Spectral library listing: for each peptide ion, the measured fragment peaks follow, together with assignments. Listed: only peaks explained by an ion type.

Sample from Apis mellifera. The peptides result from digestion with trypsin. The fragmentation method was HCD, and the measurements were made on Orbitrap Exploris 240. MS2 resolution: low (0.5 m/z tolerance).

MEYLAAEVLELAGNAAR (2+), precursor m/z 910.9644
1398.85 93 [y14 isotope]; 1397.91 141 [y14]; 1285.83 302 [y13 isotope]; 1284.77 629 [y13];
1214.69 317 [y12 isotope]; 1213.72 657 [y12]; 1143.68 160 [y11 isotope]; 1142.71 432 [y11];
1014.61 165 [y10 isotope]; 1013.68 446 [y10]; 915.60 200 [y9 isotope]; 914.62 608 [y9];
808.42 62 [b7]; 802.52 107 [y8 isotope]; 801.53 404 [y8]; 679.36 78 [b6];
673.45 74 [y7 isotope]; 672.41 379 [y7]; 608.33 60 [b5]; 560.31 69 [y6 isotope];
559.34 291 [y6]; 542.32 65 [y6-NH3]; 537.28 75 [b4]; 489.30 68 [y5 isotope];
488.30 321 [y5]; 471.31 88 [y5-NH3]; 431.35 84 [y4]; 425.22 80 [b3 isotope];
424.22 611 [b3]; 413.28 67 [y4-H2O]; 406.28 105 [b3-H2O]; 317.22 59 [y3];
300.26 123 [y3-NH3]; 261.17 999 [b2]; 246.25 92 [y2]; 243.19 122 [b2-H2O];
233.16 268 [a2]; 229.22 80 [y2-NH3]; 175.19 237 [y1]
Match confidence: confident

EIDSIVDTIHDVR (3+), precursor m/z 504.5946
955.61 171 [y8 isotope]; 954.57 294 [y8]; 856.47 234 [y7 isotope]; 855.50 513 [y7];
741.46 117 [y6 isotope]; 740.49 281 [y6]; 639.42 147 [y5]; 527.34 101 [y4 isotope];
526.37 445 [y4]; 477.79 114 [y8 2+]; 428.32 163 [y7 2+ or b8-H2O 2+]; 427.27 107 [b4-H2O];
389.27 184 [y3]; 370.80 81 [y6 2+]; 340.27 202 [b3-H2O]; 320.39 85 [y5 2+ or b6-H2O 2+];
274.31 999 [y2]; 263.76 141 [y4 2+]; 243.21 95 [b2]; 215.24 759 [a2];
175.27 496 [y1]; 157.24 79 [y1-H2O]
Match confidence: confident

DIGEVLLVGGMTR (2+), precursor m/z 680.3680
1132.70 232 [y11 isotope]; 1131.74 325 [y11]; 946.67 209 [y9 isotope]; 945.64 364 [y9];
847.57 265 [y8 isotope]; 846.62 650 [y8]; 734.49 178 [y7 isotope]; 733.49 503 [y7];
627.40 93 [b6]; 621.34 151 [y6 isotope]; 620.40 559 [y6]; 522.32 149 [y5 isotope];
521.32 632 [y5]; 514.32 130 [b5]; 504.31 67 [y5-NH3]; 496.33 71 [b5-H2O];
486.32 97 [a5]; 464.28 124 [y4]; 416.22 73 [b4 isotope]; 415.25 276 [b4];
397.23 91 [b4-H2O]; 387.24 103 [a4]; 286.21 450 [b3]; 276.27 65 [y2];
269.29 75 [b3-NH3]; 268.24 63 [b3-H2O]; 259.17 88 [y2-NH3]; 229.23 448 [b2];
201.22 999 [a2]; 175.22 167 [y1]
Match confidence: confident

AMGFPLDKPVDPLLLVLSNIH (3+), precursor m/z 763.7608
1429.95 93 [y13]; 1171.62 139 [b11]; 908.66 117 [y8]; 796.56 110 [y7 isotope];
795.57 214 [y7]; 683.46 122 [y6 isotope]; 682.39 313 [y6]; 584.31 130 [y5 isotope];
583.39 426 [y5]; 470.26 422 [y4]; 407.19 168 [b4]; 383.27 231 [y3];
379.23 542 [a4]; 269.26 278 [y2]; 260.19 867 [b3]; 203.17 531 [b2];
185.24 184 [b2-H2O]; 175.21 744 [a2]; 156.15 999 [y1]
Match confidence: confident